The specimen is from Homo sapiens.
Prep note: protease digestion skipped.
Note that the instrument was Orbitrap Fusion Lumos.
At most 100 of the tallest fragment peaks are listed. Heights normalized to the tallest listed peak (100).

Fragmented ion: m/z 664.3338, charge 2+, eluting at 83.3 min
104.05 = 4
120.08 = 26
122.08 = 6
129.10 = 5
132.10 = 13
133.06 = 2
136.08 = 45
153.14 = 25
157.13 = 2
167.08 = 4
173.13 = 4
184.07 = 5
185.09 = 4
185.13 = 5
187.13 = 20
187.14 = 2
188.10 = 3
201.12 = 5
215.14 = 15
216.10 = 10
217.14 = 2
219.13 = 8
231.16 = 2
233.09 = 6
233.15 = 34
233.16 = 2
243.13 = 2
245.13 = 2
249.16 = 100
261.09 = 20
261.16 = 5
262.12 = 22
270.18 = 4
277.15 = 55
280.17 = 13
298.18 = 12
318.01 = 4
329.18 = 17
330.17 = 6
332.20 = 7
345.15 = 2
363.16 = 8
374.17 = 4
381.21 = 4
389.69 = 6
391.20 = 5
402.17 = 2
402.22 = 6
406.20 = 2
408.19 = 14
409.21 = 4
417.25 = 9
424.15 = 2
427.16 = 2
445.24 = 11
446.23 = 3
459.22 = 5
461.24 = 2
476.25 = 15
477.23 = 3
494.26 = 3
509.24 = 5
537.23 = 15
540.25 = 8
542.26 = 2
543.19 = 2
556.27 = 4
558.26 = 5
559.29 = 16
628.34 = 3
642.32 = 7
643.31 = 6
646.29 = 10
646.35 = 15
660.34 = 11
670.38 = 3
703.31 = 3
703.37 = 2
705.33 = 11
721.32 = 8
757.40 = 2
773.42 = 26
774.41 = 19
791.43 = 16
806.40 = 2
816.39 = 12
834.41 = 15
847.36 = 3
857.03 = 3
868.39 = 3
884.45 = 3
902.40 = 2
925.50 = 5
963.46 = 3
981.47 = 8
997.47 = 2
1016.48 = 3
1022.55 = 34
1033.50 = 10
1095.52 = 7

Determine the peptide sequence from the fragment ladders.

The precursor, m/z 664.3338 with charge state 2+, has neutral mass 1326.653 Da.

y ladder (C-terminus first), start = water + proton (19.018):
y1 132.10: +113.08 = L/I
y2 233.15: +101.05 = T
y4 494.26: +261.11 = possibly F + N
y ion 791.43: +297.17 = an unresolved gap
Difference between MH+ and the last y ion: 536.23 = an unresolved gap

For the b series, read from the N-terminus and start from a proton (1.007):
b2 277.15: +276.14 = possibly L/I + Y
b3 408.19: +131.04 = M
b4 537.23: +129.04 = E
b6 721.32: +184.09 = possibly P + S
b7 834.41: +113.09 = L/I
b8 981.47: +147.06 = F
b9 1095.52: +114.05 = N
Last b ion to MH+ minus water: 214.13 = possibly L/I + T

From these steps alone: (276.14 Da)ME(184.09 Da)LFNTL. Read L as L or I.

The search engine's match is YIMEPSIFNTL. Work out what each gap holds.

276.14 Da is YI, whose residues add up to 276.147.
184.09 Da is PS, whose residues add up to 184.085.
Calculated mass 1326.653 Da; observed 1326.653 Da.

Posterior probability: 99%
Fragment annotation: 249.16: a2; 277.15: b2; 136.08: imm(Y); 233.15: y2; 120.08: imm(F); 773.42: y7-H2O; 261.09: internal ME; 774.41: y7-NH3; 329.18: y3-H2O; 791.43: y7; 559.29: internal PSIFN; 834.41: b7; 476.25: y4-H2O; 215.14: y2-H2O; 537.23: b4; 408.19: b3; 132.10: y1; 280.17: internal PSI-H2O; 816.39: b7-H2O; 298.18: internal PSI; 660.34: internal PSIFNT; 445.24: internal PSIF; 1033.50: y9-H2O; 216.10: internal NT; 981.47: b8; 363.16: internal FNT; 721.32: b6; 1095.52: b9; 233.09: internal ME-CO; 330.17: y3-NH3; 509.24: a4; 201.12: internal SI; 261.16: internal IF; 185.09: internal PS; 104.05: imm(M); 173.13: internal SI-CO; 374.17: internal IME; 167.08: internal PS-H2O; 477.23: y4-NH3; 703.31: b6-H2O; 963.46: b8-H2O; 494.26: y4; 188.10: internal NT-CO; 233.16: internal IF-CO; 345.15: internal FNT-H2O; 217.14: internal IM-CO; 245.13: internal IM